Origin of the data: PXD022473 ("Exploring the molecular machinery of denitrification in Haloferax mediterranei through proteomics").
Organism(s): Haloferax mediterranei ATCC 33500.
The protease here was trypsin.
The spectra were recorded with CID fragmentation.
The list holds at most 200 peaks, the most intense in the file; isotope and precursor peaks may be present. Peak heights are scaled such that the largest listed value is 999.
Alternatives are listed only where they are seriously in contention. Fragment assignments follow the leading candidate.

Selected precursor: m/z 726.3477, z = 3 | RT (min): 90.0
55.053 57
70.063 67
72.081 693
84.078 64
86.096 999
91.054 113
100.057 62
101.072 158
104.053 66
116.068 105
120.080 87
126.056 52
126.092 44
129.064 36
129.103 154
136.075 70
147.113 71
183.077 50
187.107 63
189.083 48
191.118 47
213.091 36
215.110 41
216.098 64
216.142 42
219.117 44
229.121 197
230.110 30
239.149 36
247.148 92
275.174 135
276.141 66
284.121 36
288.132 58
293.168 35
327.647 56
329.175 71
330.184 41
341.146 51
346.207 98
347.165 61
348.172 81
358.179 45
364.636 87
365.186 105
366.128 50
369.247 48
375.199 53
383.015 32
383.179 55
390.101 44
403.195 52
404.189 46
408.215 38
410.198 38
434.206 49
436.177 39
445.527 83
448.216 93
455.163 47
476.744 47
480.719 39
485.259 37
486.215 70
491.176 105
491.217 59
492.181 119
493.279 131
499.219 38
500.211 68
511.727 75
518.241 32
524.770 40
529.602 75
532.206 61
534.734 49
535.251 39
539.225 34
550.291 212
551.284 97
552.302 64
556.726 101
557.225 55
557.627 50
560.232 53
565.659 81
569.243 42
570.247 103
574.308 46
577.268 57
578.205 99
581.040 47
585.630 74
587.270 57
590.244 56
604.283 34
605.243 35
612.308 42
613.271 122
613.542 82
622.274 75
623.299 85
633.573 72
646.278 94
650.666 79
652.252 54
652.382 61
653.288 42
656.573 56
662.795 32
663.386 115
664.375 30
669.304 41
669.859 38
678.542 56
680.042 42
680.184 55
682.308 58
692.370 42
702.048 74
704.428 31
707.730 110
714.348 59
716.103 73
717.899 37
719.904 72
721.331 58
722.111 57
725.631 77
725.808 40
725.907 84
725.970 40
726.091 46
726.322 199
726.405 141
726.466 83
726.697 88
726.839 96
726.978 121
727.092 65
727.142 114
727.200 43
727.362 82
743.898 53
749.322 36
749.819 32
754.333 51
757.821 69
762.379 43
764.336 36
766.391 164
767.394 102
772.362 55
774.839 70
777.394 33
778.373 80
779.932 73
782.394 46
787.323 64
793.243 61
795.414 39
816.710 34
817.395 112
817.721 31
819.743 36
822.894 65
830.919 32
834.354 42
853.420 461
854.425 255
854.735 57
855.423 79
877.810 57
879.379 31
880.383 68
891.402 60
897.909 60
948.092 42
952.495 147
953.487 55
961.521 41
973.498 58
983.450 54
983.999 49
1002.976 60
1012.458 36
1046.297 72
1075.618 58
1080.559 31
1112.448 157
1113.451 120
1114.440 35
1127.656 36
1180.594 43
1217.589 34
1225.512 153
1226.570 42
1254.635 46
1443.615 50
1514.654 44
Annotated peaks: 147.11 y1, 275.17 y2, 346.21 y3, 493.28 y4, 550.29 y5, 663.39 y6, 766.39 y7, 853.42 y8, 952.50 y9, 476.74 y9^2, 1180.59 y11, 778.37 y14^2, 347.17 b3, 434.21 b4, 535.25 b5, 622.27 b6, 834.35 b8, 1112.45 b10, 1225.51 b11, 1514.65 b14, 129.10 y1-H2O, 329.18 y3-NH3, 524.77 y10-NH3^2, 721.33 y13-NH3^2, 605.24 b6-NH3, 191.12 a2, 404.19 int GFAQ, 491.18 int PDYD, 70.06 Imm-P, 72.08 Imm-V, 86.10 Imm-L/I, 101.07 Imm-Q, 120.08 Imm-F, 136.08 Imm-Y, 767.39 y7+i, 854.43 y8+i, 855.42 y8+2i, 1113.45 b10+i
Candidate: FAQSTSPDYDLVSCIGFAQK
ID confidence: confident
Mods: none
Molecular formula: C97H145N23O32S
Calculated monoisotopic mass: 2176.0147 Da
Matched intensity: 36%
Backbone bonds with an ion: 16 of 19
From protein: ABC transporter (HFX_1477, I3R4M5)
Neutral mass: 2176.021 Da
Order taken from the database: F1-Q3, P7-D8